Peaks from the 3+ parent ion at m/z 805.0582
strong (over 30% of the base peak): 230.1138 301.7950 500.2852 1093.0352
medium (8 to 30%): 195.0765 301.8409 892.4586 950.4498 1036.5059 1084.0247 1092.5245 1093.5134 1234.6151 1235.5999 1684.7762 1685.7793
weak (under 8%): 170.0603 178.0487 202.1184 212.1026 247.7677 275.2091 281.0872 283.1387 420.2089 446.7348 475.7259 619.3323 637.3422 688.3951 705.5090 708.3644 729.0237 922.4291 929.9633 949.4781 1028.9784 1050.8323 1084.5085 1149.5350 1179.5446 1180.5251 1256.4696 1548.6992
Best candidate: TQPNDRPQNQPTSGPSAHPGQAK, probability 0.90
Modified residues: none; Theoretical neutral mass: 2412.1530 Da; Precursor mass error: -0.1 ppm; Cleavages seen: 8 of 22; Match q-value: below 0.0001; Protein match: RING zinc finger-like domain-containing protein (SMACR_04279, A0A8S9A4B6); Observed mass: 2412.153 Da; Order taken from the database: T1-Q2, P3-Q10, P11-T12, P15-A17, G20-K23
Annotated peaks: 500.2852 y5 | 230.1138 b2 | 1234.6151 y13 | 1036.5059 y11 | 1092.5245 y21^2+ | 1084.0247 y21-NH3^2+ | 1684.7762 y17-NH3 | 892.4586 y9 | 949.4781 y10 | 212.1026 b2-H2O | 1179.5446 b10 | 637.3422 y6 | 283.1387 internal PGQ | 202.1184 y4^2+ | 446.7348 y9^2+

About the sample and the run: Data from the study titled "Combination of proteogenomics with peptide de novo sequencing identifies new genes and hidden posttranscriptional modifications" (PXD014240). The biological source of the sample is Sordaria macrospora. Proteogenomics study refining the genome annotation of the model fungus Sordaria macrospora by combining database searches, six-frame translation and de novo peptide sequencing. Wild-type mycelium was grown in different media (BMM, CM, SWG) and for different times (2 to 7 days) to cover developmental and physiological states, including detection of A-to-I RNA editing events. Recorded for this sample: strain: R19027 (wild type); genotype: wild type; genome: PRJNA391581; material: mycelium; time: 7 days; medium: BMM liquid medium; method: trypsin digestion, pH 8. Protein cleavage by trypsin.